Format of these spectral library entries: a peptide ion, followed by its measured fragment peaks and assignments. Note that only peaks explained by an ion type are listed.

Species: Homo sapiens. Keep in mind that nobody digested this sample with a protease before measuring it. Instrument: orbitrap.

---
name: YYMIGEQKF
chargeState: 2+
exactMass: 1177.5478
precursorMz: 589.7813
x: [120.08, 136.08, 159.08, 166.09, 187.07, 217.14, 240.10, 245.13, 257.16, 258.11, 267.12, 294.18, 295.11, 299.14, 300.16, 302.15, 315.13, 327.14, 404.23, 405.22, 422.24, 428.22, 431.20, 443.23, 533.27, 608.31, 721.39, 852.43, 1015.49]
intensity: [7, 100, 1, 2, 4, 6, 1, 3, 3, 2, 3, 6, 2, 41, 1, 1, 6, 17, 3, 3, 2, 3, 2, 1, 1, 7, 7, 7, 2]
assignment: ["imm F", "imm Y", "int. GE-CO", "y1", "int. GE", "int. MI-CO", "int. EQ-H2O", "int. MI", "int. QK", "int. EQ", "int. YM-CO", "y2", "int. YM", "a2", "int. IGE", "int. MIG", "int. GEQ", "b2", "y3-H2O", "y3-NH3", "y3", "int. IGEQ", "int. MIGE", "int. GEQK", "y4-H2O", "y5", "y6", "y7", "y8"]
Confidence in the match: 0.99

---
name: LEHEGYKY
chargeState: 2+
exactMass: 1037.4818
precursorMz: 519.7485
x: [136.08, 182.08, 215.14, 292.17, 306.12, 310.18, 324.13, 362.18, 380.19, 396.15, 453.17, 487.20, 509.24, 530.27, 566.26, 641.30, 659.31, 701.33, 729.32, 779.34, 796.37]
intensity: [100, 46, 26, 8, 12, 19, 13, 9, 24, 9, 7, 24, 10, 8, 24, 6, 8, 18, 16, 10, 36]
assignment: ["imm Y", "y1", "a2", "y2-H2O", "int. HEG-H2O", "y2", "int. HEG", "b3-H2O", "b3", "int. EHE", "int. EHEG", "int. HEGY", "b4", "y4", "b5", "y5-H2O", "y5", "a6", "b6", "y6-NH3", "y6"]
Confidence in the match: 0.99

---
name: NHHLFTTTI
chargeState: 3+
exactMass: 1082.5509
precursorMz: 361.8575
x: [86.10, 87.06, 110.07, 120.08, 132.10, 235.08, 251.15, 252.11, 371.16, 389.17, 485.23, 502.25, 621.33, 649.32, 732.36, 750.37, 833.40]
intensity: [100, 3, 9, 45, 36, 2, 4, 10, 4, 14, 3, 18, 15, 21, 24, 10, 6]
assignment: ["imm L/I", "a1", "imm H", "imm F", "y1", "b2-NH3", "int. HL", "b2", "b3-H2O", "b3", "b4-NH3", "b4", "a5", "b5", "b6-H2O", "b6", "b7-H2O"]
Confidence in the match: 0.99